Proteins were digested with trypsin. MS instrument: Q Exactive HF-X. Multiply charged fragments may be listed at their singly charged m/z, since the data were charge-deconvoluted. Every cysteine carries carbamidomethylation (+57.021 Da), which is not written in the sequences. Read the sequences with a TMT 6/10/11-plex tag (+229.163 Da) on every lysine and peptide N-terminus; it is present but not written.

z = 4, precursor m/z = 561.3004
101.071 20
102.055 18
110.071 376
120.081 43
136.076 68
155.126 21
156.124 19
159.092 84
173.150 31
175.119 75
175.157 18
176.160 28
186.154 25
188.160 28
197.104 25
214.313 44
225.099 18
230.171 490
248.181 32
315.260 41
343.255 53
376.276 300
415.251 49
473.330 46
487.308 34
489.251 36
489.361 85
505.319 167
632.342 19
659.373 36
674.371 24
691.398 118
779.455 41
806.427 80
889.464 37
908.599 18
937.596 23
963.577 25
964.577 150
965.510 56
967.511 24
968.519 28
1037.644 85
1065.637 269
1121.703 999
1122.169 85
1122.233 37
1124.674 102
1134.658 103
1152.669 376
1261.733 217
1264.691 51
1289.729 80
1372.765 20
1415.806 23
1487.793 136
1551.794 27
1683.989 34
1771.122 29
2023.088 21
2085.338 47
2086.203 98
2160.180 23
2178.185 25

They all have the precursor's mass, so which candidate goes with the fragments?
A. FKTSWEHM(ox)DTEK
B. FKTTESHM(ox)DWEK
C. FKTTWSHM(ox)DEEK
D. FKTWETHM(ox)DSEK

Result: B, FKTTESHM(ox)DWEK. The b and y ions that match come to 2 for A, 8 for B, 2 for C and 2 for D.

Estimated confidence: 99%
Annotation: 102.06: immonium E | 110.07: immonium H | 120.08: immonium F | 159.09: immonium W | 230.17: cleaved tag | 376.28: y1 | 487.31: y2-H2O | 505.32: y2 | 674.37: y3-NH3 | 691.40: y3 | 806.43: y4 | 889.46: y5-CH4SO | 1037.64: a5 | 1065.64: b5 | 1124.67: a6 | 1134.66: b6-H2O | 1152.67: b6 | 1261.73: a7 | 1289.73: b7 | 1372.77: b8-CH4SO | 1487.79: b9-CH4SO | 1551.79: b9